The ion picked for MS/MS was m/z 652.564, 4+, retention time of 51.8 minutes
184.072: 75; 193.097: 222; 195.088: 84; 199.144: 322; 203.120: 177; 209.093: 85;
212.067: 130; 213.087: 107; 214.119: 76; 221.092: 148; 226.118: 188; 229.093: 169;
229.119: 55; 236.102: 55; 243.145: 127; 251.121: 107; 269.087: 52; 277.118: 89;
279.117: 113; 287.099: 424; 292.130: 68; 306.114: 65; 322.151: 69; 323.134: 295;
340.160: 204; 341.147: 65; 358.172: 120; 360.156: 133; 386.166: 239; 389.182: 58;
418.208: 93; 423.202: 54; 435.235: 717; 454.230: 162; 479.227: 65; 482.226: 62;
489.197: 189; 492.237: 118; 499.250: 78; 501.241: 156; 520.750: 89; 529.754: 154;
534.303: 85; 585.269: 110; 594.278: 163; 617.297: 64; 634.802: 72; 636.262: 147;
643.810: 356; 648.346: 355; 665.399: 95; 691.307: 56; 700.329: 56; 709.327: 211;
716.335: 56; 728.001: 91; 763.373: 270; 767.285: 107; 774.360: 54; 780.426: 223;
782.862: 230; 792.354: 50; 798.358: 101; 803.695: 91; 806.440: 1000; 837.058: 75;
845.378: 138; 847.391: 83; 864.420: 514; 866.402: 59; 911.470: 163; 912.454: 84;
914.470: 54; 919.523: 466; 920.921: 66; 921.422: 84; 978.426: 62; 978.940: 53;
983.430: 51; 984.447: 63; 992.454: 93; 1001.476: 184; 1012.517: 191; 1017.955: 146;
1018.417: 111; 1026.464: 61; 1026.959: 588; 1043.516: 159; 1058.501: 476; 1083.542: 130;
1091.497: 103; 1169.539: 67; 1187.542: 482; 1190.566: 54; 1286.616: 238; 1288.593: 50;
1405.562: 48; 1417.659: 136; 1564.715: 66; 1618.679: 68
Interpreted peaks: y3 +PYR = 435.24 | y4 +V = 534.30 | y5 +N = 648.35 | y6 +D = 763.37 | y7 +T = 864.42 | y8 +H = 1001.48 | y8++ = 501.24 | y9 +G = 1058.50 | y9++ = 529.75 | y10 +E = 1187.54 | y10++ = 594.28 | y11 +V = 1286.62 | y11++ = 643.81 | y12 +M = 1417.66 | y12++ = 709.33 | y13 +F = 1564.72 | y13++ = 782.86 | y14++ +E = 847.39 | y15++ +F = 920.92 | y16++ +D = 978.43 | y17++ +P = 1026.96 | y20+++ +NNK = 803.70 | b2 +VV = 199.14 | b8 = 914.47 | b9 +E = 1043.52 | b10 +F = 1190.57 | y3-NH3 = 418.21 | y8-NH3 = 984.45 | y8-H2O++ = 492.24 | y9-H2O++ = 520.75 | y10-H2O = 1169.54 | y10-H2O++ = 585.27 | y11-H2O++ = 634.80 | y12-H2O++ = 700.33 | y13-NH3++ = 774.36 | y17-H2O++ = 1017.96 | internal-GH = 195.09 | internal-PD = 213.09 | internal-VN = 214.12 | internal-NN = 229.09 | internal-VE = 229.12 | internal-NK = 243.15 | internal-FM-CO = 251.12 | internal-FE = 277.12 | internal-FM = 279.12 | internal-PDF = 360.16 | internal-VEGH = 423.20 | internal-PDFE = 489.20 | internal-PDFEF = 636.26 | y15++ M+1 = 921.42
Call: VVNNKPDFEFMVEGHTDNVPYR (confident, 99%)
PTMs: none
Formula: C116H171N31O36S
Share of listed intensity explained: 56%
Cleavages seen: 16 of 21
Measured neutral mass: 2606.227 Da
Residues whose order the peaks leave open: N3-K5, P20-R22

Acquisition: In terms of species, the sample is from Maribacter sp. MAR_2009_72. The sample: strain: MAR_2009_72 (DSM 29384); material: cells; medium: HaHa_100V with 0.3 g/L casamino acids; treatment: galactose; dose: 2 g/L; time: harvest at OD600 0.25. Enzyme: trypsin. The fragmentation method was HCD, and the measurements were made on Q Exactive HF.